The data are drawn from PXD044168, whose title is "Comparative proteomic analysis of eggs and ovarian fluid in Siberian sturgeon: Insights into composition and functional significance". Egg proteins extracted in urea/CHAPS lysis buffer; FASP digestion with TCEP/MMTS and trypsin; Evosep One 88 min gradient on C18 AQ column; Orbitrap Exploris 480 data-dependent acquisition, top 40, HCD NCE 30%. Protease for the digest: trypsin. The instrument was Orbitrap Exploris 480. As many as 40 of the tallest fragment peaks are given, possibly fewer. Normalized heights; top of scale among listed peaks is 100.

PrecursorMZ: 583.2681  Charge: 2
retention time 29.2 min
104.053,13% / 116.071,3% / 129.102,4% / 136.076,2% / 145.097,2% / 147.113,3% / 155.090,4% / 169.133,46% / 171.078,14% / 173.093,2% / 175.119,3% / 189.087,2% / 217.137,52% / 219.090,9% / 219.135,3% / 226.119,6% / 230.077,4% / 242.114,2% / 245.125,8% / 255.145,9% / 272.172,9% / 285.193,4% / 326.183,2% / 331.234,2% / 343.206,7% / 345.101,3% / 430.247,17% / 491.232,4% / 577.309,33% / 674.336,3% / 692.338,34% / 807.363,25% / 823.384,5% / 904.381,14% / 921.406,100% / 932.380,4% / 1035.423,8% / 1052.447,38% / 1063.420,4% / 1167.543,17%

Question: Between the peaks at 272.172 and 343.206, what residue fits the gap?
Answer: Taking the difference yields 71.034, in agreement with alanine (A), residue mass 71.037.

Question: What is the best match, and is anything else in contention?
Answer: {"IMNDDFSAPR": "99%"}

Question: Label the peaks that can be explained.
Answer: y8 921.406, a2 217.137, y9 1052.447, y6 692.338, y5 577.309, y7 807.363, y8-NH3 904.381, imm M 104.053, y2-NH3 255.145, y2 272.172, y9-NH3 1035.423, y3 343.206, internal ND 230.077, y1 175.119, y3-NH3 326.183

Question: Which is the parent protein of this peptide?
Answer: Zona pellucida sperm-binding protein 3-like (ZP3, A0AAD8G2J1, Acipenser oxyrinchus), residues 145 to 154.

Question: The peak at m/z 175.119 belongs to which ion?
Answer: m/z 175.119 corresponds to y1, i.e. the last residue (R), charge 1+.

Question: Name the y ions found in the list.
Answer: y1, y2, y3, y5, y6, y7, y8 and y9.